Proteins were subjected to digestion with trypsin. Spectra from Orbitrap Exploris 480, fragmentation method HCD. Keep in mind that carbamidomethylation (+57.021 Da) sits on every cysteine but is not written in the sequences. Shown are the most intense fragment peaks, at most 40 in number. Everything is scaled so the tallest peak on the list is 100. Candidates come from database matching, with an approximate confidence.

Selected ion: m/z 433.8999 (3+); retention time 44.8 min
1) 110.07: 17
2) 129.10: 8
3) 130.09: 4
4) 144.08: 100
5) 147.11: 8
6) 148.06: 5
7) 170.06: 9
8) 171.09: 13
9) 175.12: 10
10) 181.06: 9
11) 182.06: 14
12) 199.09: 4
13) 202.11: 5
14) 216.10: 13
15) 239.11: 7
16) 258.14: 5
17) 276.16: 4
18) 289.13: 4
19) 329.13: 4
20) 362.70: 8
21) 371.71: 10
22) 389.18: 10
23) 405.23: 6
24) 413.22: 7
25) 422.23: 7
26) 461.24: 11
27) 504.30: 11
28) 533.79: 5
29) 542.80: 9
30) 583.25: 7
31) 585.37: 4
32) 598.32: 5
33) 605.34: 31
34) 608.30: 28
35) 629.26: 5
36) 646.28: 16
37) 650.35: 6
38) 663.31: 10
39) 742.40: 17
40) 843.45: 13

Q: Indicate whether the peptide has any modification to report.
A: No modifications to list.

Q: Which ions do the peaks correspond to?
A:
immonium H: 110.07
y1: 175.12
b2: 216.10
y2-NH3: 289.13
y6-H2O++: 362.70
y6++: 371.71
y3: 405.23
y7-H2O++: 413.22
y7++: 422.23
y4: 504.30
y10-H2O++: 533.79
y10++: 542.80
y11-NH3++: 598.32
y5: 605.34
y6: 742.40
y7: 843.45

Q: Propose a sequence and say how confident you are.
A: SQGALTHTVVMR
Posterior probability: 0.99